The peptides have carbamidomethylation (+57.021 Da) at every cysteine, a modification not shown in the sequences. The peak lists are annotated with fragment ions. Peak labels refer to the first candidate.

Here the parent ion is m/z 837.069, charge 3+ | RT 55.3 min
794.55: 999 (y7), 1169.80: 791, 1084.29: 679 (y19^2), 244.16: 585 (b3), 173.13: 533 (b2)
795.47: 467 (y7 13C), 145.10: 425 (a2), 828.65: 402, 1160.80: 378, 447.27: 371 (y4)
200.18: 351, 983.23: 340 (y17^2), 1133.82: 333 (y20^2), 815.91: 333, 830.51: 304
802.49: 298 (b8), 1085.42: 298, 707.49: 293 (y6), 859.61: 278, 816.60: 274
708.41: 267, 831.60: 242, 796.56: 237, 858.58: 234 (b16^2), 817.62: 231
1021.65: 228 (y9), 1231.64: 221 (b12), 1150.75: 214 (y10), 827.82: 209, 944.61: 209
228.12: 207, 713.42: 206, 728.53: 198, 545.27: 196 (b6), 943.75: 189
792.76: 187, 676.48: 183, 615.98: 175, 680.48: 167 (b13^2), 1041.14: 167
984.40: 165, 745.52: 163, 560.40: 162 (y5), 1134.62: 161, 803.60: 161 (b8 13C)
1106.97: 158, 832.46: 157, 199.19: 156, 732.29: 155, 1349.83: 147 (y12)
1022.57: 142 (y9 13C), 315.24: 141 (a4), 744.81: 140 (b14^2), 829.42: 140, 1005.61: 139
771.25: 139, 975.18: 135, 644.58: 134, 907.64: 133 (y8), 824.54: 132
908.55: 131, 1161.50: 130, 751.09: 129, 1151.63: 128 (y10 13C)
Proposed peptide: TAAVSDTRQDDAQENLSFLGNTR
Est. probability: 99%
Not ruled out: n/a
PTMs: none | Calculated monoisotopic mass: 2508.1841 Da | Explained intensity: 47% | From protein: Uncharacterized protein (TGME49_263540, S8F898) | Location: 949-971 | Taxon: Toxoplasma gondii | Measured neutral mass: 2508.185 Da

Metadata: Sample species: Toxoplasma gondii. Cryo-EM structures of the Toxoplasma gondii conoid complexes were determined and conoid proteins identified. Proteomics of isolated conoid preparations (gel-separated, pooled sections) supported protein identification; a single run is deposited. The peptides come from proteins digested with trypsin. Instrument for these spectra: Orbitrap Eclipse. The fragment scans are low resolution (about ±0.5 m/z).